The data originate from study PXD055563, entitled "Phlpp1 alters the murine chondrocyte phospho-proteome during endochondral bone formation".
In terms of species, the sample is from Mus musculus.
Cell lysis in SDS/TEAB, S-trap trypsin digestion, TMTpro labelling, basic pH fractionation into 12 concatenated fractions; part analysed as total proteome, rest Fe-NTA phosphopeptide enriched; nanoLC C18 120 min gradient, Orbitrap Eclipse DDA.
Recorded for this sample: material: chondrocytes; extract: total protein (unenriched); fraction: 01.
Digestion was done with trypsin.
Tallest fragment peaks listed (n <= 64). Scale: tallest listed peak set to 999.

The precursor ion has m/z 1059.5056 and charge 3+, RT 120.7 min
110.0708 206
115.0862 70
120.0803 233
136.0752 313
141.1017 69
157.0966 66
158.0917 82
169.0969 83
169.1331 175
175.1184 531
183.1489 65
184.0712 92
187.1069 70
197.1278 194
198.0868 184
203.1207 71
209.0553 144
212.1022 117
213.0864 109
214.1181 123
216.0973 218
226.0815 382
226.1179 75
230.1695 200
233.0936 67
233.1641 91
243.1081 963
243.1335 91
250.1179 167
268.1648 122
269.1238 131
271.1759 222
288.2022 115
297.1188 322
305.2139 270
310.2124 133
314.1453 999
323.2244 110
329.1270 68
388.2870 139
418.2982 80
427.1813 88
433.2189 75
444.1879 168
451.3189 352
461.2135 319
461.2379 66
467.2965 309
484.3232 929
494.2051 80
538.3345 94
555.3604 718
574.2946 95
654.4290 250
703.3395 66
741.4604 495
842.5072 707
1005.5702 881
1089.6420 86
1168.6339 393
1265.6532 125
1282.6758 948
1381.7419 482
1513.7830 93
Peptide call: NQAFIEMNTEEAANTMVNYYTSVAPVLR
Confidence: 99%
Calculated monoisotopic mass: 3175.4954 Da | Precursor mass error: -0.1 ppm | Cleavages seen: 16 of 27 | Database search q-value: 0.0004 | Source protein: Polypyrimidine tract-binding protein 1 (Ptbp1, P17225) | Protein positions: 94-121 | Organism: Mus musculus | Neutral mass: 3175.495 Da | Stretches of unproven order: N1-Q2, M7-M16, P25-V26
Matched peaks: 175.1184 (y1) | 288.2022 (y2) | 484.3232 (y4) | 555.3604 (y5) | 654.4290 (y6) | 741.4604 (y7) | 842.5072 (y8) | 1005.5702 (y9) | 1168.6339 (y10) | 1282.6758 (y11) | 1381.7419 (y12) | 243.1081 (b2) | 314.1453 (b3) | 461.2135 (b4) | 574.2946 (b5) | 703.3395 (b6) | 158.0917 (y1-NH3) | 271.1759 (y2-NH3) | 467.2965 (y4-NH3) | 538.3345 (y5-NH3) | 1265.6532 (y11-NH3) | 226.0815 (b2-NH3) | 297.1188 (b3-NH3) | 444.1879 (b4-NH3) | 433.2189 (a4) | 141.1017 (AP-CO internal) | 169.0969 (AP internal) | 169.1331 (PV-CO internal) | 187.1069 (SV internal) | 197.1278 (PV internal) | 198.0868 (NT-H2O internal) | 214.1181 (VN internal) | 216.0973 (NT internal) | 233.0936 (TM internal) | 243.1335 (IE internal) | 268.1648 (VAP internal) | 310.2124 (PVL internal) | 461.2379 (AFIE internal) | 120.0803 (immonium F) | 136.0752 (immonium Y)